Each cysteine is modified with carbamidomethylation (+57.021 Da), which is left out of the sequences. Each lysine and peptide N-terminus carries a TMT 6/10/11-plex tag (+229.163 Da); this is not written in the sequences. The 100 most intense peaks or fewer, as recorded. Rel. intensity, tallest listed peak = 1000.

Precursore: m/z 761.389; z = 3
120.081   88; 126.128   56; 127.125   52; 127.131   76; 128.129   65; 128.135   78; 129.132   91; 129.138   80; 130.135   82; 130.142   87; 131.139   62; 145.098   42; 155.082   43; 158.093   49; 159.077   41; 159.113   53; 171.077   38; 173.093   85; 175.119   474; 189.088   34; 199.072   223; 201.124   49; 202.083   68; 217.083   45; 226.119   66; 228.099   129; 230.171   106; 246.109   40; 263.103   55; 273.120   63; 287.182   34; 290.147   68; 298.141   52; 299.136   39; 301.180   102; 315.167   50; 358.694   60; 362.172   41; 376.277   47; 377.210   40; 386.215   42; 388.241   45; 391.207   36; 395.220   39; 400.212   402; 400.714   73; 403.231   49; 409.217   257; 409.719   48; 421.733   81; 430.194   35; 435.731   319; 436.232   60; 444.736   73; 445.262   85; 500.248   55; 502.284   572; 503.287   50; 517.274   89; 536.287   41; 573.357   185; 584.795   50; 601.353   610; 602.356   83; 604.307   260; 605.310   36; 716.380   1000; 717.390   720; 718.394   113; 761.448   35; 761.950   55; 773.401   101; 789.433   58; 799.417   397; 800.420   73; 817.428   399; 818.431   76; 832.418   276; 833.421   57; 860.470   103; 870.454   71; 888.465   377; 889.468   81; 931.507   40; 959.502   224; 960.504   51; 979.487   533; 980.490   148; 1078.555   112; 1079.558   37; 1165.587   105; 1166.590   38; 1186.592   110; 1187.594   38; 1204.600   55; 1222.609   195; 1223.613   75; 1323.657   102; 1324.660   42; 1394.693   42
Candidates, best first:
  GTGGVDTAATGSVFDISNLDR | 99%
Cleavages seen: 18 of 20
Protein match: Creatine kinase U-type, mitochondrial (Ckmt1, P30275)
Fragment assignments:
m/z 716.380: b6
m/z 717.390: b6 iso1
m/z 601.353: b5
m/z 502.284: b4
m/z 979.487: y8
m/z 175.119: y1
m/z 817.428: b7
m/z 799.417: b7-H2O
m/z 888.465: b8
m/z 832.418: y7
m/z 604.307: y5
m/z 959.502: b9
m/z 199.072: int(DT-H2O)
m/z 1222.609: y11
m/z 573.357: a5
m/z 980.490: y8 iso1
m/z 228.099: int(TGS-H2O)
m/z 718.394: b6 iso2
m/z 1078.555: y9
m/z 1186.592: b12-H2O
m/z 230.171: tag ion
m/z 1165.587: y10
m/z 860.470: a8
m/z 1323.657: y12
m/z 129.132: reporter
m/z 517.274: y4
m/z 120.081: immonium F
m/z 130.142: reporter
m/z 173.093: int(TA)
m/z 445.262: b3
m/z 602.356: b5 iso1
m/z 130.135: reporter
m/z 889.468: b8 iso1
m/z 129.138: reporter
m/z 128.135: reporter
m/z 818.431: b7 iso1
m/z 127.131: reporter
m/z 1223.613: y11 iso1
m/z 800.420: b7-H2O iso1
m/z 870.454: b8-H2O
m/z 202.083: int(SN)
m/z 290.147: y2
m/z 128.129: reporter
m/z 273.120: y2-NH3
m/z 131.139: reporter
m/z 789.433: a7
m/z 833.421: y7 iso1
m/z 126.128: reporter
m/z 1204.600: b12
m/z 263.103: int(FD)
m/z 500.248: y4-NH3
m/z 127.125: reporter
m/z 960.504: b9 iso1
m/z 315.167: int(ISN)
m/z 503.287: b4 iso1
m/z 403.231: y3
m/z 158.093: y1-NH3
m/z 201.124: int(IS)
m/z 388.241: b2
m/z 217.083: int(DT)
m/z 155.082: int(TA-H2O)
m/z 145.098: int(TA-CO)
m/z 1394.693: y13
m/z 1324.660: y12 iso1
m/z 159.077: int(TG)
m/z 362.172: int(VFD)
m/z 931.507: a9
m/z 246.109: int(TGS)
m/z 1166.590: y10 iso1
m/z 1187.594: b12-H2O iso1
m/z 1079.558: y9 iso1
m/z 605.310: y5 iso1
m/z 430.194: int(DISN)
m/z 189.088: int(DT-CO)

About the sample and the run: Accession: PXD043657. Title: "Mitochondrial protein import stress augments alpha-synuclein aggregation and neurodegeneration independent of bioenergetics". Species of origin: Mus musculus. Conditions of this sample: material: spinal cord, Triton X-100 insoluble fraction; extract: 0.5% Triton X-100 insoluble fraction. Proteins were subjected to digestion with trypsin. Mass spectrometer used: Orbitrap Fusion Lumos.